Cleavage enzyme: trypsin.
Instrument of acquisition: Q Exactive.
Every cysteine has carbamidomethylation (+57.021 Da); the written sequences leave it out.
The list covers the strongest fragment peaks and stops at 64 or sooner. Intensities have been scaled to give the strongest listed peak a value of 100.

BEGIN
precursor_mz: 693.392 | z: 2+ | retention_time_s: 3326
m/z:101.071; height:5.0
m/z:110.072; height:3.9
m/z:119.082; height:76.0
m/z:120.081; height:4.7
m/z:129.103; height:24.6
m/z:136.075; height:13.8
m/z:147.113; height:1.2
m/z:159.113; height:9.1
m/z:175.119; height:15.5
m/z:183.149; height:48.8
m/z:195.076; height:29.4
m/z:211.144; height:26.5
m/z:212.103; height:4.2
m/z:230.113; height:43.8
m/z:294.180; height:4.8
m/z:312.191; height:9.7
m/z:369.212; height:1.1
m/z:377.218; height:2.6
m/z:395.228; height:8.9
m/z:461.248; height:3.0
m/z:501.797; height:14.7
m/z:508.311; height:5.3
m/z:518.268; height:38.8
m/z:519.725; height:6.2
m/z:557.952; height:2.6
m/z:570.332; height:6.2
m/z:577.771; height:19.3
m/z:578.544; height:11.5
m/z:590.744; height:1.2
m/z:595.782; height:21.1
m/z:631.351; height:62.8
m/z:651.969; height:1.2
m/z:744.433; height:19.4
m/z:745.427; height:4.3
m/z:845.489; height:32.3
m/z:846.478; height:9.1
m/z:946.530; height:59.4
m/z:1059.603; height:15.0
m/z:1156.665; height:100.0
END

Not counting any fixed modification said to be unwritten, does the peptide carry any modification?
None to report.

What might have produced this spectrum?
TQPLTTIIGTNAR, near certain

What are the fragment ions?
101.071: immonium Q, 175.119: y1, 183.149: PL-CO internal, 211.144: PL internal, 212.103: b2-H2O, 230.113: b2, 294.180: PLT-H2O internal, 312.191: PLT internal, 461.248: y4, 518.268: y5, 631.351: y6, 744.433: y7, 845.489: y8, 946.530: y9, 1059.603: y10, 1156.665: y11

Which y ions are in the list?
y1, y4, y5, y6, y7, y8, y9, y10 and y11.

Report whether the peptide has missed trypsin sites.
No missed cleavages.